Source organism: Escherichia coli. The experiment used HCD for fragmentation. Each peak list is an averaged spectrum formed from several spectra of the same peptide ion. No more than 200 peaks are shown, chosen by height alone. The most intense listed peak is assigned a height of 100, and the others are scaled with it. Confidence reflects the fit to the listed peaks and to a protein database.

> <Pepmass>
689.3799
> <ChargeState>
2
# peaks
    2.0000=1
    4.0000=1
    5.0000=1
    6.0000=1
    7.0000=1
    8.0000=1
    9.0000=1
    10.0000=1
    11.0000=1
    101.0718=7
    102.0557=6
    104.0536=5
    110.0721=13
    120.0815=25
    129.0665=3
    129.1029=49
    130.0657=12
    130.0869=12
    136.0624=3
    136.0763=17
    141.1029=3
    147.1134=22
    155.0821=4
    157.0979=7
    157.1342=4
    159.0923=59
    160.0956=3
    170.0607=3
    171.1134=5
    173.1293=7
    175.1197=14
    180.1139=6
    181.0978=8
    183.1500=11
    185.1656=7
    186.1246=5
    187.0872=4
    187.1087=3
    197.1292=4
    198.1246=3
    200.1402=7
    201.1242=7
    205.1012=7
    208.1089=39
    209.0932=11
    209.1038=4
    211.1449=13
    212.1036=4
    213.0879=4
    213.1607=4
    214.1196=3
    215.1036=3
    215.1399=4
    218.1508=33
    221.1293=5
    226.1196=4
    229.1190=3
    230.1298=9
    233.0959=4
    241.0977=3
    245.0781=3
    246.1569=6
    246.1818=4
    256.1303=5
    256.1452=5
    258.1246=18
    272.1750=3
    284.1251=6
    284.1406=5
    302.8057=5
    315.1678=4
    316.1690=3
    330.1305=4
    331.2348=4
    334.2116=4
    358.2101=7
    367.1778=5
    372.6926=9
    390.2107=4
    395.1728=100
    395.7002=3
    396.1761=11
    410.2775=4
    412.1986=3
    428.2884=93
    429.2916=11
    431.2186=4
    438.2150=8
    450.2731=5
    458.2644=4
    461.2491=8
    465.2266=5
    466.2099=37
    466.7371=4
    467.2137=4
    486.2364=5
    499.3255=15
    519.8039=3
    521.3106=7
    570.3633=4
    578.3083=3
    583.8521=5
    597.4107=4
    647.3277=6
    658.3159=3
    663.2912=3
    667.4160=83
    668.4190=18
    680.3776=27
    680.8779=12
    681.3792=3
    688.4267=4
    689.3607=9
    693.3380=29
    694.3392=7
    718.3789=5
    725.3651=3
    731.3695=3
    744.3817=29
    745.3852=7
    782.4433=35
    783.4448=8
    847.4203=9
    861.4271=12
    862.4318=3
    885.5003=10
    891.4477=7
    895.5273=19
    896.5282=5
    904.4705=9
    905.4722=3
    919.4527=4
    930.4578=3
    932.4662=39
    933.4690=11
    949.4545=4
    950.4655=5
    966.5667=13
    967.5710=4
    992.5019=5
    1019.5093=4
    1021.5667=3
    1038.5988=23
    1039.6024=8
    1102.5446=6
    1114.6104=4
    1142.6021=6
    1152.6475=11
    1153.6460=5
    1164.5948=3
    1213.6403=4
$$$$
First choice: QPWAIDPAAPLAK
How sure: 99%
Modified residues: none
Theoretical neutral mass: 1376.7452 Da
Matched intensity: 67%
Order taken from the database: Q1-P2
Fragment ions:
m/z 101.0718: a1
m/z 129.1029: y1-H2O
m/z 130.0869: y1-NH3
m/z 147.1134: y1
m/z 159.0923: immonium W
m/z 160.0956: immonium W isotope
m/z 183.1500: int(PL-CO)
m/z 198.1246: a2
m/z 200.1402: y2-H2O
m/z 201.1242: y2-NH3
m/z 208.1089: b2-H2O
m/z 209.0932: b2-NH3
m/z 211.1449: int(PL)
m/z 213.0879: int(DP)
m/z 218.1508: y2
m/z 226.1196: b2
m/z 229.1190: int(ID)
m/z 230.1298: int(WA-CO)
m/z 256.1452: int(PW-CO)
m/z 258.1246: int(WA)
m/z 284.1251: int(DPA)
m/z 284.1406: int(PW)
m/z 331.2348: y3
m/z 334.2116: y7 2+
m/z 395.1728: b3-NH3
m/z 396.1761: b3-NH3 isotope
m/z 410.2775: y4-H2O
m/z 412.1986: b3
m/z 428.2884: y4
m/z 429.2916: y4 isotope
m/z 450.2731: int(PAAPL)
m/z 465.2266: b4-H2O
m/z 466.2099: b4-NH3
m/z 467.2137: b4-NH3 isotope
m/z 486.2364: int(WAID)
m/z 499.3255: y5
m/z 521.3106: int(PAAPLA)
m/z 570.3633: y6
m/z 578.3083: b5-H2O
m/z 667.4160: y7
m/z 668.4190: y7 isotope
m/z 680.3776: prec-H2O 2+
m/z 680.8779: prec-H2O 2+ isotope
m/z 681.3792: prec-H2O 2+ 2nd isotope
m/z 693.3380: b6-H2O
m/z 694.3392: b6-H2O isotope
m/z 782.4433: y8
m/z 783.4448: y8 isotope
m/z 861.4271: b8-H2O
m/z 862.4318: b8-H2O isotope
m/z 895.5273: y9
m/z 896.5282: y9 isotope
m/z 932.4662: b9-H2O
m/z 933.4690: b9-H2O isotope
m/z 966.5667: y10
m/z 967.5710: y10 isotope
m/z 1142.6021: b11-H2O
m/z 1152.6475: y11
m/z 1153.6460: y11 isotope
m/z 1213.6403: b12-H2O